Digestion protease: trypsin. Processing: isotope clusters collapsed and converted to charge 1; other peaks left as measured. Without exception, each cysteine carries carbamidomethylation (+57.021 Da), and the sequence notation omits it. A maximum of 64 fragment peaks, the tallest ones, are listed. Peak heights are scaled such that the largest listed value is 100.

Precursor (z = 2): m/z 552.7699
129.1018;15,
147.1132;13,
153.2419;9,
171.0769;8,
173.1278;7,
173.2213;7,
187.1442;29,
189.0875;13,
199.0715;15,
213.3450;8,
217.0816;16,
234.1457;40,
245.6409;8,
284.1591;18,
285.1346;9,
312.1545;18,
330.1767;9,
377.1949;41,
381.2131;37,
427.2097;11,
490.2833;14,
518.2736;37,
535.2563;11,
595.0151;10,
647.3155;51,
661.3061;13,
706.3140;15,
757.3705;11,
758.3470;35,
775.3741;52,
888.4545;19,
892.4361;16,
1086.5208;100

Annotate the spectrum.
147.1132: y1 +K
234.1457: y2 +S
381.2131: y3 +F
518.2736: y4 +H
647.3155: y5 +E
775.3741: y6 +Q
888.4545: y7 +L
217.0816: b2 +ES
129.1018: y1-H2O
757.3705: y6-H2O
758.3470: y6-NH3
199.0715: b2-H2O
312.1545: b3-H2O
706.3140: b6-H2O
189.0875: a2
285.1346: int HF

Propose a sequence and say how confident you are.
ESLQEHFSK
Assignment confidence: firm, 99%
Other contenders: nothing close

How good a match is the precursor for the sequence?
theoretical_mz=552.7696; error=+0.5 ppm.

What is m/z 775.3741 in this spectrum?
The m/z 775.3741 peak is y6, meaning the last 6 residues (QEHFSK), charge 1+.